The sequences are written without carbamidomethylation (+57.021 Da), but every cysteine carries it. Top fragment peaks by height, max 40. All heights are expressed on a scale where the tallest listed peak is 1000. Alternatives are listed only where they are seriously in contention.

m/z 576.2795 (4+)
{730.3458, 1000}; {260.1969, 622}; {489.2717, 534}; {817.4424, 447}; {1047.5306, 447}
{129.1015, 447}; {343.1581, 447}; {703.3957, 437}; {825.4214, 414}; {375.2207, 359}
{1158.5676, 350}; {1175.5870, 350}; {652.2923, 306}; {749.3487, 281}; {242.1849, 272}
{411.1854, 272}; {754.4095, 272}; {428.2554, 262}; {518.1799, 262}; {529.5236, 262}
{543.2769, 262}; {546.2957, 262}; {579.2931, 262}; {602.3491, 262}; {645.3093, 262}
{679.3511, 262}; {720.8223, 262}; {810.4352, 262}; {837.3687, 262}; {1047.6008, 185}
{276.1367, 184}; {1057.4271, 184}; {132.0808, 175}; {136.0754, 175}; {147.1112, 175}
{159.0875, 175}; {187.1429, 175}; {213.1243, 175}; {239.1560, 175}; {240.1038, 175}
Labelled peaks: y1 = 147.1112 | y2 = 260.1969 | y3 = 375.2207 | y4 = 489.2717 | y5 = 602.3491 | y6 = 703.3957 | y7 = 817.4424 | y9 = 1047.5306 | y10 = 1175.5870 | y18³⁺ = 730.3458 | y1-H2O = 129.1015 | y2-H2O = 242.1849 | y10-NH3 = 1158.5676 | y10-H2O²⁺ = 579.2931 | a2 = 187.1429 | internal M[+15.9949]K = 276.1367 | internal LND = 343.1581
Hits:
* ITEQDHQM[+15.9949]KQTENTLNDLK (99%)
PTMs: oxidation on M8; Calculated monoisotopic mass: 2301.0907 Da; Bonds covered: 10 of 18; From protein: Uncharacterized protein LOC122136657 (LOC122136657, A0A9Q9ZX07); Residues: 145-163; Neutral mass: 2301.089 Da

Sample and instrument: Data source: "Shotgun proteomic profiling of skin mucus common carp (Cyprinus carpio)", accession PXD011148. Taxonomy: Cyprinus carpio. Sample details: material: skin mucus; treatment: Ichthyophthirius multifiliis exposure by cohabitation; time: 1 day post-exposure; group: exposed 1 day. The peptides come from proteins digested with trypsin. The mass spectrometer used for acquisition was TripleTOF 5600.